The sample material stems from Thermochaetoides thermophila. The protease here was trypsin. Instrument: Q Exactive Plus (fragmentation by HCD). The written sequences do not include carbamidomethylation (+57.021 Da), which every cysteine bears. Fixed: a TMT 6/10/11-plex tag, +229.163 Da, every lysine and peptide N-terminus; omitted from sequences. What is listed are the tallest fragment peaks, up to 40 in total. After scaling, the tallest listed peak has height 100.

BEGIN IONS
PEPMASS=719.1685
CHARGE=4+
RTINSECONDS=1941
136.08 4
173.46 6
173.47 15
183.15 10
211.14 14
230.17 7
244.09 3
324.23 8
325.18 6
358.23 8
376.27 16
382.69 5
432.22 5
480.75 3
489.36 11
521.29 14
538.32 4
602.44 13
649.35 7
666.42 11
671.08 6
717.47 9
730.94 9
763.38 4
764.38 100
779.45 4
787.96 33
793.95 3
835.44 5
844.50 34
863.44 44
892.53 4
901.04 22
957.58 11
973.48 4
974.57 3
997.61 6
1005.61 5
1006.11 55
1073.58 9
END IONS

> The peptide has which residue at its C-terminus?
Lysine (K).

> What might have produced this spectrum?
#1 GAYQDVPLLLNEKEQDLLK | 99%

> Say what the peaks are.
376.27 -> y1, 489.36 -> y2, 602.44 -> y3, 717.47 -> y4, 974.57 -> y6, 666.42 -> y7++, 730.94 -> y8++, 787.96 -> y9++, 844.50 -> y10++, 901.04 -> y11++, 957.58 -> y12++, 1006.11 -> y13++, 671.08 -> y13+++, 358.23 -> b2, 521.29 -> b3, 649.35 -> b4, 764.38 -> b5, 863.44 -> b6, 1073.58 -> b8, 779.45 -> y9-NH3++, 892.53 -> y11-NH3++, 997.61 -> y13-NH3++, 183.15 -> PL-CO internal, 211.14 -> PL internal, 244.09 -> QD internal, 324.23 -> PLL internal, 136.08 -> Y immonium, 230.17 -> whole tag

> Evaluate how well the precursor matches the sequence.
With a calculated m/z of 719.1702, the error comes to -2.4 ppm.

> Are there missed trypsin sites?
1 skipped, after K13.